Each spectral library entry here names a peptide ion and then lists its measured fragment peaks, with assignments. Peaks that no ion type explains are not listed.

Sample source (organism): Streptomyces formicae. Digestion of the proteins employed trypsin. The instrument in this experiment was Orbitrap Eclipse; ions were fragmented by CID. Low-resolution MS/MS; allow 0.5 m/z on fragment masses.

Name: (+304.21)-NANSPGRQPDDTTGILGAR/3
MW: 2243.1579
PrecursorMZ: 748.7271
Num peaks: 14
565.39 160 b8^2
671.33 684 b10^2
691.44 187 b4
728.82 999 y14^2 or b11^2
788.49 850 y8 or b5
858.34 161 b14^2
903.53 483 y9
904.54 148 y9 iso1
914.91 182 b15^2
971.44 95 b16^2
999.93 77 b17^2
1035.43 180 b18^2
1115.58 212 y11
1116.53 93 y11 iso1
Certainty: 0.99